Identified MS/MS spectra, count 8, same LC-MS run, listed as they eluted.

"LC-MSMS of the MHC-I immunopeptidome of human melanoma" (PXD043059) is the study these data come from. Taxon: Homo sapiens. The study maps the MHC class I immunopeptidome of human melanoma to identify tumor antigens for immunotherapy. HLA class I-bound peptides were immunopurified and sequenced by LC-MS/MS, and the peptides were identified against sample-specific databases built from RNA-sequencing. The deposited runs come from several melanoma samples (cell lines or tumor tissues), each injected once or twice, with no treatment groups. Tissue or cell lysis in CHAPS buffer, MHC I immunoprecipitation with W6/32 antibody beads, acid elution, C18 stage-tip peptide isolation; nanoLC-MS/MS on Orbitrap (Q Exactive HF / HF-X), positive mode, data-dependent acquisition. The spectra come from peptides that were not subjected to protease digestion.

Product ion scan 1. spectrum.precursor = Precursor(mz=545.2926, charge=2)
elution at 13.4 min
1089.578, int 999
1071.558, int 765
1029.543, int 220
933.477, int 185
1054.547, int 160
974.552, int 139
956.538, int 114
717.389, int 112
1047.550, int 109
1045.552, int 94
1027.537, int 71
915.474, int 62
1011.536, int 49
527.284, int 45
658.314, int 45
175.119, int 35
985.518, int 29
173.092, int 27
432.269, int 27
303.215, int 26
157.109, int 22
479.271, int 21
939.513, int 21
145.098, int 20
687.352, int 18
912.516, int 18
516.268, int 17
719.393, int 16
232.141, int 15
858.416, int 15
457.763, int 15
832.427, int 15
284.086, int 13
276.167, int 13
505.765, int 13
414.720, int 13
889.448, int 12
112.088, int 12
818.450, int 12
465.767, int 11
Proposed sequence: DTARVDRTR
Confidence: 90%
Intensity explained: 41%
Observed mass: 1088.571 Da
Order not shown by the fragments: T2-D6
Marked peaks: 175.12 y1; 276.17 y2; 432.27 y3; 974.55 y8; 658.31 b6; 915.47 b8; 157.11 y1-H2O; 956.54 y8-H2O; 479.27 y8-NH3²⁺; 1089.58 p; 112.09 immonium R-NH3

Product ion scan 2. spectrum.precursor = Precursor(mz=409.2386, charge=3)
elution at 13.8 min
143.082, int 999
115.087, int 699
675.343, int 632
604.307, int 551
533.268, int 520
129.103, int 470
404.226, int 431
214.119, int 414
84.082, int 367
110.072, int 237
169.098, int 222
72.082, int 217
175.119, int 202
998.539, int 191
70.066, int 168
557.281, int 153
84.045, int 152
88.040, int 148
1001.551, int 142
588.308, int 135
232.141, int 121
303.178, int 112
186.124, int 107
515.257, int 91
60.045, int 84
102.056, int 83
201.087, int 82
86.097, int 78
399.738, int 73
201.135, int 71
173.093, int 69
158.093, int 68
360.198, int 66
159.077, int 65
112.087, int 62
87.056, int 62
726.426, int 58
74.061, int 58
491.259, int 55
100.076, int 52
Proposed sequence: KVAELKGHTSR
Confidence: 90%
Intensity explained: 24%
Observed mass: 1224.694 Da
Order not shown by the fragments: K1-V2, A3-E4, L5-K6, G7-S10
Marked peaks: 175.12 y1; 557.28 y5; 399.74 y7²⁺; 998.54 y9; 158.09 y1-NH3; 491.26 y9-NH3²⁺; 60.05 immonium S; 72.08 immonium V; 74.06 immonium T; 84.05 immonium E-H2O; 84.08 immonium K-NH3; 86.10 immonium L/I; 102.06 immonium E; 110.07 immonium H; 112.09 immonium R-NH3

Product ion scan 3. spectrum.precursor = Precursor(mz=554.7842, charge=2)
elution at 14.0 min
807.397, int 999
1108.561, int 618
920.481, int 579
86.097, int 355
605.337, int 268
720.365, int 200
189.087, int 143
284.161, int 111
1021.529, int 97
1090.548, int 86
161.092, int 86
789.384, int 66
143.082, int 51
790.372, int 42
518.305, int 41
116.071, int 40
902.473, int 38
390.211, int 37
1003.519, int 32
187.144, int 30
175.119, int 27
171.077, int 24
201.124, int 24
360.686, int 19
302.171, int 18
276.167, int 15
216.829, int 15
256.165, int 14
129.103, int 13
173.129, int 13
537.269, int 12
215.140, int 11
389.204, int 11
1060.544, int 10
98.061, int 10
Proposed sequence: STISDSKNTR
Confidence: 99%
Intensity explained: 94%
Observed mass: 1107.554 Da
Order not shown by the fragments: none
Marked peaks: 175.12 y1; 276.17 y2; 390.21 y3; 518.31 y4; 605.34 y5; 720.37 y6; 360.69 y6²⁺; 807.40 y7; 920.48 y8; 1021.53 y9; 189.09 b2; 302.17 b3; 389.20 b4; 789.38 y7-H2O; 790.37 y7-NH3; 902.47 y8-H2O; 1003.52 y9-H2O; 171.08 b2-H2O; 284.16 b3-H2O; 161.09 a2; 1108.56 p; 173.13 internal-IS-CO; 187.14 internal-TI-CO; 201.12 internal-IS; 215.14 internal-TI; 86.10 immonium L/I

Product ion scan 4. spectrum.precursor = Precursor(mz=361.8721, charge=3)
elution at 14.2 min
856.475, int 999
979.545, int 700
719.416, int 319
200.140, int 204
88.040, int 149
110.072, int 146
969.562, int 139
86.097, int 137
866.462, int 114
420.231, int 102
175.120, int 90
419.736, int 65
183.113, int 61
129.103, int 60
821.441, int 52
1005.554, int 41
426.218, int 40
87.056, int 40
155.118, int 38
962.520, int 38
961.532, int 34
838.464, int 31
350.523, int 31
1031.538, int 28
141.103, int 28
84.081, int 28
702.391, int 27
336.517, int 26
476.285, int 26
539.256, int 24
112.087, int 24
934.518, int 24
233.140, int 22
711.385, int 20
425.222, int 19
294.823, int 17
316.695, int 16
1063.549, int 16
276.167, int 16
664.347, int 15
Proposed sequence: NIHSRTVTR
Confidence: 99%
Intensity explained: 59%
Observed mass: 1082.594 Da
Order not shown by the fragments: T6-V7
Marked peaks: 175.12 y1; 276.17 y2; 476.29 y4; 316.70 y5²⁺; 719.42 y6; 856.48 y7; 969.56 y8; 702.39 y6-NH3; 838.46 y7-H2O; 419.74 y7-H2O²⁺; 420.23 y7-NH3²⁺; 87.06 a1; 200.14 a2; 86.10 immonium L/I; 110.07 immonium H; 112.09 immonium R-NH3

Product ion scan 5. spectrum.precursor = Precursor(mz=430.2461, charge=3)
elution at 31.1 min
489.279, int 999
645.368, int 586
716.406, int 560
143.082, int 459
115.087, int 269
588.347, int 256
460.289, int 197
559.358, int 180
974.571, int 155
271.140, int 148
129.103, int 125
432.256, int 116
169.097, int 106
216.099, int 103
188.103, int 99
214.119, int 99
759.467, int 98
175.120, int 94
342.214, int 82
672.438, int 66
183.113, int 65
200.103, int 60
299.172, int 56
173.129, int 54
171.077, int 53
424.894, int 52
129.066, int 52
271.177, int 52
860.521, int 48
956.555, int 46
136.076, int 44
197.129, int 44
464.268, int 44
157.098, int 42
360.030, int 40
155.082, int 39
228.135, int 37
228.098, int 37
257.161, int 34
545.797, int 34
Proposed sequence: NTVNTSLVGKQK
Confidence: 99%
Intensity explained: 20%
Observed mass: 1287.716 Da
Order not shown by the fragments: N1-T2, G9-K12
Marked peaks: 460.29 y4; 559.36 y5; 672.44 y6; 759.47 y7; 860.52 y8; 974.57 y9; 216.10 b2; 129.10 y1-H2O; 257.16 y2-H2O; 956.56 y9-H2O; 188.10 a2
Further peaks fit a co-eluting peptide: AAAGVGGSLR (2+, m/z 429.74): 143.08 b2; 175.12 y1; 214.12 b3; 271.14 b4; 432.26 y4; 489.28 y5; 588.35 y6; 645.37 y7; 716.41 y8

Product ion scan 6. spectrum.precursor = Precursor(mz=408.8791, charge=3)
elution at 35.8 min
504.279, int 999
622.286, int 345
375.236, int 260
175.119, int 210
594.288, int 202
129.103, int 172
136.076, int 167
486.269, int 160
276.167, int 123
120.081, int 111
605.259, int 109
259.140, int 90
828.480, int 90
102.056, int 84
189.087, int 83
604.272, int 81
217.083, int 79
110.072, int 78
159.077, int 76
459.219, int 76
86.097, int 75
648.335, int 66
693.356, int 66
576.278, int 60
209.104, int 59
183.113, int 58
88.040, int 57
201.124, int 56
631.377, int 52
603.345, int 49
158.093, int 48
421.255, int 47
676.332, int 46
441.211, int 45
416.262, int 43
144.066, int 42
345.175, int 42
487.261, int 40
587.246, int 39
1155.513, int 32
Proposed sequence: DTKNYVEVTR
Confidence: 99%
Intensity explained: 75%
Observed mass: 1223.615 Da
Order not shown by the fragments: D1-T2
Marked peaks: 175.12 y1; 276.17 y2; 375.24 y3; 504.28 y4; 603.35 y5; 217.08 b2; 345.18 b3; 459.22 b4; 622.29 b5; 158.09 y1-NH3; 259.14 y2-NH3; 486.27 y4-H2O; 487.26 y4-NH3; 441.21 b4-H2O; 604.27 b5-H2O; 605.26 b5-NH3; 88.04 a1; 189.09 a2; 594.29 a5; 183.11 internal-VT-H2O; 201.12 internal-VT; 102.06 immonium E; 136.08 immonium Y

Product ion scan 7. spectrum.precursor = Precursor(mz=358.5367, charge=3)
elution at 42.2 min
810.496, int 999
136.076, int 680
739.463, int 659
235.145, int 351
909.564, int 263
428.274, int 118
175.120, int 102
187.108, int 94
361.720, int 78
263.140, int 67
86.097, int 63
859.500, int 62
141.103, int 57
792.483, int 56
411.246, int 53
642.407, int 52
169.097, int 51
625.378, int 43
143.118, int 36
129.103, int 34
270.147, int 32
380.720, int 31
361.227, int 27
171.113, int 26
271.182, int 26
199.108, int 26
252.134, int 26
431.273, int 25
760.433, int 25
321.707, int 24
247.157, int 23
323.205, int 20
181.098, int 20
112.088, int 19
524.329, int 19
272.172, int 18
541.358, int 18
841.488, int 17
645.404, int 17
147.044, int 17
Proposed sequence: DVVDTLKQR
Confidence: 90%
Intensity explained: 11%
Observed mass: 1072.588 Da
Order not shown by the fragments: D1-V2, T5-L6, K7-Q8
Marked peaks: 175.12 y1; 431.27 y3; 645.40 y5; 323.21 y5²⁺; 760.43 y6; 380.72 y6²⁺; 859.50 y7; 841.49 y7-H2O; 187.11 a2; 86.10 immonium L/I; 112.09 immonium R-NH3
Further peaks fit a co-eluting peptide: YVAPTIPRR (3+, m/z 358.21): 263.14 b2; 428.27 y3; 541.36 y4; 642.41 y5; 739.46 y6; 810.50 y7; 909.56 y8

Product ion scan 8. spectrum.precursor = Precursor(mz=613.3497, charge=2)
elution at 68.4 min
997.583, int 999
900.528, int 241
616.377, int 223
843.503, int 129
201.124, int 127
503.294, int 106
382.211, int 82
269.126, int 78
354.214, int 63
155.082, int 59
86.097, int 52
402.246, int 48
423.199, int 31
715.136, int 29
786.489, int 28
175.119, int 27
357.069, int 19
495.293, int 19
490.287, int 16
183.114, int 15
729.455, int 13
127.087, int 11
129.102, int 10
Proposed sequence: EVPGGGIITGIGR
Confidence: 99%
Intensity explained: 93%
Observed mass: 1224.685 Da
Order not shown by the fragments: E1-V2, G10-G12
Marked peaks: 175.12 y1; 402.25 y4; 503.29 y5; 616.38 y6; 729.46 y7; 786.49 y8; 843.50 y9; 900.53 y10; 997.58 y11; 490.29 y11-H2O²⁺; 201.12 a2; 127.09 internal-PG-CO; 155.08 internal-PG; 269.13 internal-PGGG; 382.21 internal-PGGGI; 495.29 internal-PGGGII; 86.10 immonium L/I